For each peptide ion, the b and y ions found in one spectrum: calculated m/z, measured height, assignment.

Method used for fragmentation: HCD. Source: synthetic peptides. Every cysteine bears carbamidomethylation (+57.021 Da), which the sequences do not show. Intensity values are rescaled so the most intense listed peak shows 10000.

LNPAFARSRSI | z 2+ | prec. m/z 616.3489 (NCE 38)
mass: 132.102, rel: 194, ann: y1
mass: 219.134, rel: 147, ann: y2
mass: 228.134, rel: 1779, ann: b2
mass: 325.187, rel: 180, ann: b3
mass: 396.224, rel: 170, ann: b4
mass: 454.259, rel: 168, ann: y8^2+
mass: 462.267, rel: 440, ann: y4
mass: 502.785, rel: 2482, ann: y9^2+
mass: 507.286, rel: 358, ann: b9^2+
mass: 543.293, rel: 144, ann: b5
mass: 550.802, rel: 322, ann: b10^2+
mass: 559.807, rel: 10000, ann: y10^2+
mass: 689.405, rel: 195, ann: y6
mass: 836.474, rel: 244, ann: y7
mass: 907.511, rel: 232, ann: y8
mass: 1004.564, rel: 1096, ann: y9

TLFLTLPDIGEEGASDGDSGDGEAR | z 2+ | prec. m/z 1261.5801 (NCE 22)
mass: 215.139, rel: 206, ann: b2
mass: 246.156, rel: 221, ann: y2
mass: 362.207, rel: 456, ann: b3
mass: 432.220, rel: 278, ann: y4
mass: 475.292, rel: 437, ann: b4
mass: 576.339, rel: 1198, ann: b5
mass: 689.423, rel: 3469, ann: b6
mass: 691.301, rel: 762, ann: y7
mass: 863.349, rel: 333, ann: y9
mass: 917.372, rel: 1367, ann: y19^2+
mass: 973.914, rel: 685, ann: y20^2+
mass: 1014.587, rel: 356, ann: b9
mass: 1024.438, rel: 418, ann: y21^2+
mass: 1065.408, rel: 341, ann: y11
mass: 1080.980, rel: 1132, ann: y22^2+
mass: 1154.514, rel: 1876, ann: y23^2+
mass: 1193.467, rel: 467, ann: y13
mass: 1322.509, rel: 331, ann: y14
mass: 1329.694, rel: 342, ann: b12
mass: 1508.573, rel: 2300, ann: y16
mass: 1621.657, rel: 321, ann: y17
mass: 1833.737, rel: 10000, ann: y19
mass: 1946.821, rel: 322, ann: y20

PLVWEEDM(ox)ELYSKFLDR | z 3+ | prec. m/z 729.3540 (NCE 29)
mass: 175.119, rel: 1779, ann: y1
mass: 211.144, rel: 10000, ann: b2
mass: 290.146, rel: 498, ann: y2
mass: 310.213, rel: 3586, ann: b3
mass: 339.700, rel: 120, ann: y5^2+
mass: 383.216, rel: 341, ann: y6^2+
mass: 403.230, rel: 623, ann: y3
mass: 464.748, rel: 460, ann: y7^2+
mass: 496.292, rel: 621, ann: b4
mass: 521.290, rel: 489, ann: y8^2+
mass: 550.298, rel: 1973, ann: y4
mass: 585.811, rel: 161, ann: y9^2+
mass: 625.334, rel: 605, ann: b5
mass: 659.329, rel: 854, ann: y10^2+
mass: 678.393, rel: 767, ann: y5
mass: 716.842, rel: 822, ann: y11^2+
mass: 754.377, rel: 383, ann: b6
mass: 765.425, rel: 2727, ann: y6
mass: 781.364, rel: 1587, ann: y12^2+
mass: 845.885, rel: 2761, ann: y13^2+
mass: 869.404, rel: 445, ann: b7
mass: 928.489, rel: 2603, ann: y7
mass: 938.925, rel: 7261, ann: y14^2+
mass: 988.459, rel: 5586, ann: y15^2+
mass: 1016.439, rel: 199, ann: b8
mass: 1041.573, rel: 955, ann: y8
mass: 1045.001, rel: 1179, ann: y16^2+
mass: 1145.482, rel: 636, ann: b9
mass: 1170.615, rel: 623, ann: y9
mass: 1258.566, rel: 260, ann: b10
mass: 1432.678, rel: 299, ann: y11
mass: 1561.720, rel: 270, ann: y12
mass: 1690.763, rel: 215, ann: y13

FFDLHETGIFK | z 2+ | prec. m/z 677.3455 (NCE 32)
mass: 147.113, rel: 5850, ann: y1
mass: 294.181, rel: 7515, ann: y2
mass: 295.144, rel: 3052, ann: b2
mass: 407.265, rel: 349, ann: y3
mass: 410.171, rel: 10000, ann: b3
mass: 416.222, rel: 4141, ann: y7^2+
mass: 464.287, rel: 1700, ann: y4
mass: 472.764, rel: 2942, ann: y8^2+
mass: 523.255, rel: 328, ann: b4
mass: 530.277, rel: 3540, ann: y9^2+
mass: 565.334, rel: 4043, ann: y5
mass: 603.811, rel: 4216, ann: y10^2+
mass: 660.314, rel: 2041, ann: b5
mass: 694.377, rel: 5078, ann: y6
mass: 789.357, rel: 1772, ann: b6
mass: 831.436, rel: 7607, ann: y7
mass: 890.404, rel: 759, ann: b7
mass: 944.520, rel: 2084, ann: y8
mass: 947.426, rel: 3594, ann: b8
mass: 1059.547, rel: 5215, ann: y9
mass: 1060.510, rel: 5283, ann: b9
mass: 1206.615, rel: 858, ann: y10
mass: 1207.578, rel: 1035, ann: b10

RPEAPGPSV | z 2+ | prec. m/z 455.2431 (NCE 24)
mass: 118.086, rel: 1313, ann: y1
mass: 205.118, rel: 96, ann: y2
mass: 254.161, rel: 402, ann: b2
mass: 276.150, rel: 92, ann: b5^2+
mass: 302.171, rel: 2198, ann: y3
mass: 304.661, rel: 313, ann: b6^2+
mass: 353.188, rel: 1010, ann: b7^2+
mass: 359.193, rel: 290, ann: y4
mass: 383.204, rel: 786, ann: b3
mass: 396.704, rel: 2374, ann: b8^2+
mass: 454.241, rel: 4927, ann: b4
mass: 456.245, rel: 3250, ann: y5
mass: 527.282, rel: 322, ann: y6
mass: 551.294, rel: 367, ann: b5
mass: 608.315, rel: 10000, ann: b6
mass: 656.325, rel: 29, ann: y7
mass: 792.400, rel: 3188, ann: b8

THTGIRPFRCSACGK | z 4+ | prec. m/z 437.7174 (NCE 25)
mass: 147.113, rel: 255, ann: y1
mass: 204.134, rel: 105, ann: y2
mass: 239.114, rel: 1908, ann: b2
mass: 333.688, rel: 178, ann: b6^2+
mass: 340.162, rel: 154, ann: b3
mass: 356.202, rel: 40, ann: b9^3+
mass: 361.501, rel: 54, ann: y9^3+
mass: 364.165, rel: 115, ann: y3
mass: 413.534, rel: 50, ann: y10^3+
mass: 435.202, rel: 109, ann: y4
mass: 451.229, rel: 51, ann: y11^3+
mass: 462.235, rel: 126, ann: b12^3+
mass: 470.236, rel: 778, ann: y12^3+
mass: 503.919, rel: 10000, ann: y13^3+
mass: 515.578, rel: 228, ann: b13^3+
mass: 534.586, rel: 790, ann: b14^3+
mass: 541.747, rel: 773, ann: y9^2+
mass: 549.605, rel: 1572, ann: y14^3+
mass: 682.265, rel: 62, ann: y6
mass: 704.850, rel: 60, ann: y12^2+
mass: 755.374, rel: 85, ann: y13^2+

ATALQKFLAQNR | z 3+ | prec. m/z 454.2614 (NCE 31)
mass: 173.092, rel: 4817, ann: b2
mass: 175.119, rel: 975, ann: y1
mass: 209.114, rel: 98, ann: y3^2+
mass: 244.129, rel: 519, ann: b3
mass: 244.632, rel: 221, ann: y4^2+
mass: 289.162, rel: 1200, ann: y2
mass: 301.174, rel: 147, ann: y5^2+
mass: 357.213, rel: 292, ann: b4
mass: 374.709, rel: 136, ann: y6^2+
mass: 417.220, rel: 3604, ann: y3
mass: 438.756, rel: 2908, ann: y7^2+
mass: 485.272, rel: 581, ann: b5
mass: 488.258, rel: 10000, ann: y4
mass: 502.785, rel: 1659, ann: y8^2+
mass: 536.811, rel: 334, ann: b10^2+
mass: 559.327, rel: 3469, ann: y9^2+
mass: 594.846, rel: 6875, ann: y10^2+
mass: 601.342, rel: 6724, ann: y5
mass: 613.367, rel: 250, ann: b6
mass: 645.370, rel: 1575, ann: y11^2+
mass: 748.410, rel: 9194, ann: y6
mass: 760.435, rel: 803, ann: b7
mass: 873.519, rel: 117, ann: b8
mass: 876.505, rel: 4429, ann: y7
mass: 1004.564, rel: 1121, ann: y8
mass: 1117.648, rel: 70, ann: y9

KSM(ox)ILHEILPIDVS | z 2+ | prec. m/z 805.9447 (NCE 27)
mass: 106.050, rel: 31, ann: y1
mass: 205.118, rel: 542, ann: y2
mass: 216.134, rel: 43, ann: b2
mass: 320.145, rel: 245, ann: y3
mass: 363.170, rel: 51, ann: b3
mass: 428.223, rel: 862, ann: b7^2+
mass: 433.229, rel: 72, ann: y4
mass: 476.254, rel: 273, ann: b4
mass: 484.765, rel: 1372, ann: b8^2+
mass: 530.282, rel: 5273, ann: y5
mass: 541.307, rel: 2935, ann: b9^2+
mass: 589.338, rel: 493, ann: b5
mass: 589.834, rel: 2681, ann: b10^2+
mass: 643.366, rel: 891, ann: y6
mass: 646.376, rel: 1624, ann: b11^2+
mass: 703.889, rel: 10000, ann: b12^2+
mass: 726.397, rel: 541, ann: b6
mass: 753.423, rel: 4045, ann: b13^2+
mass: 756.450, rel: 44, ann: y7
mass: 855.439, rel: 491, ann: b7
mass: 885.493, rel: 39, ann: y8
mass: 968.523, rel: 1582, ann: b8
mass: 1022.552, rel: 218, ann: y9
mass: 1081.607, rel: 6123, ann: b9
mass: 1135.636, rel: 94, ann: y10
mass: 1178.660, rel: 62, ann: b10
mass: 1291.744, rel: 329, ann: b11
mass: 1406.771, rel: 456, ann: b12
mass: 1482.787, rel: 43, ann: y13

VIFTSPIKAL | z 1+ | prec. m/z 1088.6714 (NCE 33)
mass: 213.160, rel: 6577, ann: b2
mass: 331.234, rel: 9399, ann: y3
mass: 360.228, rel: 2930, ann: b3
mass: 444.318, rel: 694, ann: y4
mass: 461.276, rel: 2000, ann: b4
mass: 541.371, rel: 10000, ann: y5
mass: 548.308, rel: 1138, ann: b5
mass: 628.403, rel: 2732, ann: y6
mass: 645.361, rel: 1017, ann: b6
mass: 729.451, rel: 1399, ann: y7
mass: 758.445, rel: 856, ann: b7
mass: 876.519, rel: 1945, ann: y8
mass: 886.540, rel: 815, ann: b8
mass: 957.577, rel: 4875, ann: b9

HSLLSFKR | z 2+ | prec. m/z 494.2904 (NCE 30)
mass: 175.119, rel: 2849, ann: y1
mass: 225.098, rel: 5752, ann: b2
mass: 338.182, rel: 1053, ann: b3
mass: 425.761, rel: 846, ann: y7^2+
mass: 450.282, rel: 524, ann: y3
mass: 451.266, rel: 665, ann: b4
mass: 537.314, rel: 1801, ann: y4
mass: 650.398, rel: 2825, ann: y5
mass: 685.367, rel: 136, ann: b6
mass: 763.482, rel: 6050, ann: y6
mass: 813.462, rel: 448, ann: b7
mass: 850.515, rel: 10000, ann: y7

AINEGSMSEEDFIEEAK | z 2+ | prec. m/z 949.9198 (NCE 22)
mass: 218.150, rel: 1683, ann: y2
mass: 299.171, rel: 3181, ann: b3
mass: 347.193, rel: 2283, ann: y3
mass: 476.235, rel: 3521, ann: y4
mass: 485.235, rel: 1528, ann: b5
mass: 572.267, rel: 1542, ann: b6
mass: 703.308, rel: 2174, ann: b7
mass: 851.415, rel: 2162, ann: y7
mass: 857.859, rel: 8770, ann: y15^2+
mass: 980.457, rel: 3774, ann: y8
mass: 1109.500, rel: 4287, ann: y9
mass: 1196.532, rel: 9907, ann: y10
mass: 1327.572, rel: 6011, ann: y11
mass: 1414.604, rel: 3118, ann: y12
mass: 1471.626, rel: 10000, ann: y13
mass: 1600.668, rel: 2839, ann: y14

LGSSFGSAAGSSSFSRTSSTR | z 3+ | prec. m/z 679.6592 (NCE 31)
mass: 171.113, rel: 944, ann: b2
mass: 175.119, rel: 386, ann: y1
mass: 258.145, rel: 509, ann: b3
mass: 492.245, rel: 207, ann: b5
mass: 558.276, rel: 228, ann: y10^2+
mass: 601.792, rel: 295, ann: y11^2+
mass: 630.302, rel: 2632, ann: y12^2+
mass: 636.299, rel: 300, ann: b7
mass: 665.821, rel: 2703, ann: y13^2+
mass: 701.339, rel: 2722, ann: y14^2+
mass: 744.856, rel: 2355, ann: y15^2+
mass: 773.366, rel: 10000, ann: y16^2+
mass: 778.373, rel: 145, ann: b9
mass: 837.890, rel: 430, ann: b18^2+
mass: 846.900, rel: 3657, ann: y17^2+
mass: 881.406, rel: 274, ann: b19^2+
mass: 890.416, rel: 1688, ann: y18^2+
mass: 922.427, rel: 157, ann: b11
mass: 933.932, rel: 1174, ann: y19^2+
mass: 962.443, rel: 2690, ann: y20^2+

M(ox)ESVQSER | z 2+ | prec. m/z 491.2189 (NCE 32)
mass: 175.119, rel: 5273, ann: y1
mass: 277.085, rel: 2739, ann: b2
mass: 391.194, rel: 7070, ann: y3
mass: 519.252, rel: 6538, ann: y4
mass: 618.321, rel: 2568, ann: y5
mass: 705.353, rel: 10000, ann: y6

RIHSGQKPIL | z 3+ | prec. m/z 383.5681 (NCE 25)
mass: 132.102, rel: 7173, ann: y1
mass: 204.129, rel: 9229, ann: b3^2+
mass: 245.186, rel: 1055, ann: y2
mass: 247.645, rel: 3547, ann: b4^2+
mass: 270.192, rel: 3564, ann: b2
mass: 276.156, rel: 1556, ann: b5^2+
mass: 342.239, rel: 2413, ann: y3
mass: 371.727, rel: 270, ann: y7^2+
mass: 404.233, rel: 7124, ann: b7^2+
mass: 407.251, rel: 10000, ann: b3
mass: 440.256, rel: 247, ann: y8^2+
mass: 452.759, rel: 4958, ann: b8^2+
mass: 470.334, rel: 1560, ann: y4
mass: 494.283, rel: 513, ann: b4
mass: 509.301, rel: 5752, ann: b9^2+
mass: 551.305, rel: 946, ann: b5
mass: 598.392, rel: 638, ann: y5
mass: 655.414, rel: 1464, ann: y6
mass: 679.363, rel: 3811, ann: b6
mass: 742.446, rel: 1979, ann: y7
mass: 807.458, rel: 2104, ann: b7